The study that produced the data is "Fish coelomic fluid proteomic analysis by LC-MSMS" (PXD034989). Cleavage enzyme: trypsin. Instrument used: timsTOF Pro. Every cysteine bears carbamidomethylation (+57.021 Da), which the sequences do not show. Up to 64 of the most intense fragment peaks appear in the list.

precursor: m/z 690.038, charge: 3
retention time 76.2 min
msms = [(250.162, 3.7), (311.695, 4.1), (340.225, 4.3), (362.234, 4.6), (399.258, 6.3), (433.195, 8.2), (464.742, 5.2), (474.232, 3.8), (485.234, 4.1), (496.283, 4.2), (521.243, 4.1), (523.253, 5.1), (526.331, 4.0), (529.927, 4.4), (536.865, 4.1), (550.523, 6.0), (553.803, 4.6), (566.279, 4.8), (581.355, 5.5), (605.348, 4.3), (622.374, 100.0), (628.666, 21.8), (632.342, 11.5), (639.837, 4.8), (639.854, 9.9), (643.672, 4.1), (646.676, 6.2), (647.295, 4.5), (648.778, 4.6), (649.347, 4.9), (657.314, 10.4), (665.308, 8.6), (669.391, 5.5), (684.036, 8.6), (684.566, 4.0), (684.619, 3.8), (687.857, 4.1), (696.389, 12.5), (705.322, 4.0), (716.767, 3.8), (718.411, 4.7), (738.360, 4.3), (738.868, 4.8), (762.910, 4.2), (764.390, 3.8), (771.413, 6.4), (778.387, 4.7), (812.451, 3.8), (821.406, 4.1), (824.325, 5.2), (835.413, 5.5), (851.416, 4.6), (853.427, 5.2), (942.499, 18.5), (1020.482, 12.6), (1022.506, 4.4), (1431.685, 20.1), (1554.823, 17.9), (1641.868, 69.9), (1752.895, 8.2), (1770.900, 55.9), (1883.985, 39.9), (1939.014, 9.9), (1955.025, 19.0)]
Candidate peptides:
1. LALESYLTALQQDPPRPR (0.99)
Modifications: none
Chemical formula: C92H150N26O28
Share of listed intensity explained: 60%
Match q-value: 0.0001
Residues the ladder does not order: T8-A9, L10-D13, P14-R18
Identified fragments: 622.374 (y5), 1641.868 (y14), 1770.900 (y15), 1883.985 (y16), 628.666 (y16+++), 1955.025 (y17), 942.499 (y16++), 1554.823 (y13), 696.389 (y12++), 639.854 (y11++), 684.036 (prec-H2O+++), 1752.895 (y15-H2O), 399.258 (int. LTAL), 553.803 (y9++), 605.348 (y5-NH3), 311.695 (y5++), 485.234 (int. LQQD)